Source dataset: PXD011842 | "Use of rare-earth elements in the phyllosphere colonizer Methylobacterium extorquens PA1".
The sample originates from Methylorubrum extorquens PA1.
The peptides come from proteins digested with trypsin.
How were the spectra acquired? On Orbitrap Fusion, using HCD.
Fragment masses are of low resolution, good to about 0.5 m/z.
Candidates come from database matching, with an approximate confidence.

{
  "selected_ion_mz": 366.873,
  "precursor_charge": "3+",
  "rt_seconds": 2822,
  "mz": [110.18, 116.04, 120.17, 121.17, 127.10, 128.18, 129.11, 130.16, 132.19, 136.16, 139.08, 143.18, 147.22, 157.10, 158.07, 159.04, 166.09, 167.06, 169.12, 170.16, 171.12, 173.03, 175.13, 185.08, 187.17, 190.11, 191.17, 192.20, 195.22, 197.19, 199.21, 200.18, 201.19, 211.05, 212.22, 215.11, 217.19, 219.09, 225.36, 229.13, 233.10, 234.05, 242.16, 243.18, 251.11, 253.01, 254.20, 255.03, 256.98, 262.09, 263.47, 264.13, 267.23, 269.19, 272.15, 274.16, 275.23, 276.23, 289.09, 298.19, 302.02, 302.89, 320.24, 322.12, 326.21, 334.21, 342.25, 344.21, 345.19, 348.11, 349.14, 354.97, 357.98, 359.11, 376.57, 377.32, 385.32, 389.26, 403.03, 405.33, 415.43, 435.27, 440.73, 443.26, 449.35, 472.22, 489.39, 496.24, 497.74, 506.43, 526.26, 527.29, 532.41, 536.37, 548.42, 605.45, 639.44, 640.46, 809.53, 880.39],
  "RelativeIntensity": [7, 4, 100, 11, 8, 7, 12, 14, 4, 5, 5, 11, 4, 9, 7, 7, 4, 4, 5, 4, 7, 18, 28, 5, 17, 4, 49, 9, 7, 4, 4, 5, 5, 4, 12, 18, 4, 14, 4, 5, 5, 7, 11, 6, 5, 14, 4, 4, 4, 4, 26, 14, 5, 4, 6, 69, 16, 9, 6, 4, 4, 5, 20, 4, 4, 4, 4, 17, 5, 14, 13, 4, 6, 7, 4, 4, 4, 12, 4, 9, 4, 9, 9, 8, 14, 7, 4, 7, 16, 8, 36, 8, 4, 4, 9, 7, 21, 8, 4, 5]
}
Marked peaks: {"y1 +R": 175.13, "y2 +V": 274.16, "y3 +D": 389.26, "y4 +H": 526.26, "y5 +L": 639.44, "y5^2": 320.24, "y7 +GL": 809.53, "y7^2": 405.33, "y8^2 +A": 440.73, "b2 +AF": 219.09, "y1-18": 157.10, "b3-18": 272.15, "a2": 191.17, "F immonium": 120.17, "y4+i": 527.29, "y5+i": 640.46}
Best hit: AFAGLLHDVR (prob. 0.99)
Mods: none
Molecular formula: C50H79N15O13
Calculated monoisotopic mass: 1097.5982 Da
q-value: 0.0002
Measured neutral mass: 1097.597 Da
Order taken from the database: A1-F2, G4-L5